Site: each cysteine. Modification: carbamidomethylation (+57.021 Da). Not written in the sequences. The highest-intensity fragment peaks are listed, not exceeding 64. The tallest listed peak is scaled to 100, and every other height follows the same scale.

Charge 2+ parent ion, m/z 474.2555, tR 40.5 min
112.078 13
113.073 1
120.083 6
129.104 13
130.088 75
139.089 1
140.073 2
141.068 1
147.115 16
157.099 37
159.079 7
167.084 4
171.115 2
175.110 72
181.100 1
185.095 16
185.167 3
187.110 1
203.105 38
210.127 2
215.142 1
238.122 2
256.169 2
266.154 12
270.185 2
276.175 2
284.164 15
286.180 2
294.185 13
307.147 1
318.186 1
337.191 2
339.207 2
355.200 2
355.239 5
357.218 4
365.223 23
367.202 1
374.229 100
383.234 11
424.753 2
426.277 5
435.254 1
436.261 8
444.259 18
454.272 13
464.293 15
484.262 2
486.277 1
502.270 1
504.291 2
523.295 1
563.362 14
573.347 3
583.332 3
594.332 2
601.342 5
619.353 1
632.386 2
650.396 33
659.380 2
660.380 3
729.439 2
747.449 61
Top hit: ADVLEICK
Confidence: moderate
Other contenders: none
Measured neutral mass: 946.496 Da
Assigned peaks: 130.088: y1-NH3, 147.115: y1, 159.079: a2, 307.147: y2

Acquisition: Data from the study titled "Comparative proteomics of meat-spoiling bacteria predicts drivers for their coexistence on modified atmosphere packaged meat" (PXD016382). Recorded for this sample: material: bacterial cells; medium: meat simulation medium; time: exponential growth phase. Proteins were cut into peptides with trypsin. Note that the data were acquired on Q Exactive HF-X with HCD fragmentation.